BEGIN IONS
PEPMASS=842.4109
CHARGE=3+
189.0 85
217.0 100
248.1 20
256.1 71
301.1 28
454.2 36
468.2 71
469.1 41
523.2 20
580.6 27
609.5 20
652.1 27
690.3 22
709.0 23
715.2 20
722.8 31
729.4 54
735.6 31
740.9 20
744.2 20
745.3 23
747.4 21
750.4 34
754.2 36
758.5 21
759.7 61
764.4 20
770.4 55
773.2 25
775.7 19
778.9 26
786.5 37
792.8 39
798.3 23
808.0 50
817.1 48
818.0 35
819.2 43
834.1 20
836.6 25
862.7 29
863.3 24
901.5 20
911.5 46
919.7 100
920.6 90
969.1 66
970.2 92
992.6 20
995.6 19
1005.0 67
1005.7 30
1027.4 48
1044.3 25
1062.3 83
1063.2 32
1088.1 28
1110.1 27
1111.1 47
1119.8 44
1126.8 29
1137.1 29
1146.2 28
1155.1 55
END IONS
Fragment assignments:
| m/z | ion |
|---|---|
| 189.0 | a2 |
| 217.0 | b2 |
| 256.1 | y2 |
| 468.2 | y4 |
| 709.0 | y19^3 |
| 735.6 | b14^2 |
| 770.4 | y21^3 |
| 775.7 | y13^2 |
| 819.2 | y14^2 |
| 836.6 | precursor-18^3 |
| 863.3 | y15^2 |
| 901.5 | y8-18 |
| 919.7 | y16^2 or y8 |
| 1005.0 | y18^2 |
| 1062.3 | y19^2 |
| 1119.8 | y20^2 |
| 1146.2 | y21-18^2 |
| 1155.1 | y21^2 |
Proposed peptide: SEANDAVNSSTK[+8.0142]EEK[+8.0142]GEEK[+8.0142]PDTK[+8.0142]
Est. probability: 0.99
PTMs: a heavy SILAC label on K12, a heavy SILAC label on K15, a heavy SILAC label on K19 and a heavy SILAC label on K23; Formula: C76[13C]24H165N21[15N]8O45; Theoretical neutral mass: 2524.2082 Da; Precursor error: +1.0 ppm; Intensity explained: 38%; Bond coverage: 10 of 22; Source protein: Protein CASC3 (CASC3, O15234); Position in protein: 117-139; Neutral mass: 2524.211 Da; Order not fixed by the main ion series: S1-E2, A6-N8, T11-E14, K15-K19, P20-D21, T22-K23

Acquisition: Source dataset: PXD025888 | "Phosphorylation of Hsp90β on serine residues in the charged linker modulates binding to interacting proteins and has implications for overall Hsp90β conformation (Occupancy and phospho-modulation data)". The sample derives from Homo sapiens. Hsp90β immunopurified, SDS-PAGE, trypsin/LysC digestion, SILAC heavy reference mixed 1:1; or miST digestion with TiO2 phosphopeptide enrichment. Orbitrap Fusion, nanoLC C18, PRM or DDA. Instrument of acquisition: Orbitrap Fusion. Fragment masses are of low resolution, good to about 0.5 m/z.